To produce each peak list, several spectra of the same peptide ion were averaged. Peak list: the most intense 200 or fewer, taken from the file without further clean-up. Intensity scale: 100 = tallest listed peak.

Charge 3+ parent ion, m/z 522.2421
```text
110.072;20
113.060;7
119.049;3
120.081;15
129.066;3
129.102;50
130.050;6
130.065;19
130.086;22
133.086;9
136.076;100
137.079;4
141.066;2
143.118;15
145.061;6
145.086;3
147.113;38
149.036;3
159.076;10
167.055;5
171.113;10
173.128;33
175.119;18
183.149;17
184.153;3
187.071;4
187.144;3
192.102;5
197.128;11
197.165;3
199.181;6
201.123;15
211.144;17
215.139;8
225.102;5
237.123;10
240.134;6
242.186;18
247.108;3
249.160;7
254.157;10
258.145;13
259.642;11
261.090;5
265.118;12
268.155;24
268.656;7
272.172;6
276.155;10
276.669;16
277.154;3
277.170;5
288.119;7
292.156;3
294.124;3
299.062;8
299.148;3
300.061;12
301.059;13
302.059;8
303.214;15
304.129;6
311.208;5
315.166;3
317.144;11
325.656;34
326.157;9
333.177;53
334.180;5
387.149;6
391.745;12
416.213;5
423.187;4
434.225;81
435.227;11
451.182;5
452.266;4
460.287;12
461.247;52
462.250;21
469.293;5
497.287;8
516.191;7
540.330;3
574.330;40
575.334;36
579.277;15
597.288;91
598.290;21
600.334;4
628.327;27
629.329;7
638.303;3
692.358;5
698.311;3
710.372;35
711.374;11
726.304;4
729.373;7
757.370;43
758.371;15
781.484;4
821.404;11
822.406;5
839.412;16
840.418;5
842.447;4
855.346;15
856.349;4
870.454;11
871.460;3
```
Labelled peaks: 147.113: y1 +K; 276.155: y2 +E; 333.177: y3 +G; 434.225: y4 +T; 597.288: y5 +Y; 299.148: y5++; 710.372: y6 +I; 839.412: y7 +E; 242.186: b2 +KI; 726.304: b5 +S(ph)WM; 855.346: b6 +E; 129.102: y1-H2O; 130.086: y1-NH3; 258.145: y2-H2O; 315.166: y3-H2O; 416.213: y4-H2O; 579.277: y5-H2O; 692.358: y6-H2O; 821.404: y7-H2O; 311.208: b3-H3PO4; 497.287: b4-H3PO4; 628.327: b5-H3PO4; 757.370: b6-H3PO4; 870.454: b7-H3PO4; 698.311: a5; 141.066: internal TG-H2O; 159.076: internal TG; 187.071: internal GE; 237.123: internal YT-CO; 247.108: internal YT-H2O; 249.160: internal IY-CO; 261.090: internal ME; 265.118: internal YT; 277.154: internal IY; 288.119: internal TGE; 435.227: internal IYTG; 451.182: internal YTGE; 136.076: imm(Y); 137.079: imm(Y) 13C; 334.180: y3 13C; 598.290: y5 13C; 629.329: b5-H3PO4 13C; 711.374: y6 13C; 758.371: b6-H3PO4 13C; 822.406: y7-H2O 13C; 840.418: y7 13C; 856.349: b6 13C; 871.460: b7-H3PO4 13C
What it could be:
1. KIS(ph)WMEIYTGEK [0.99]
Modifications: phosphorylation on S3 | Molecular formula: C68H106N15O23PS | Calculated monoisotopic mass: 1563.7044 Da | Explained intensity: 55% | Bonds covered: 8 of 11 | Protein: Isocitrate dehydrogenase [NADP] (icd, P08200) | Position in protein: 62-73 | Taxon: Escherichia coli | Order taken from the database: K1-I2, S3-M5

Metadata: The origin of the sample is Escherichia coli. The peptide ions were fragmented by HCD.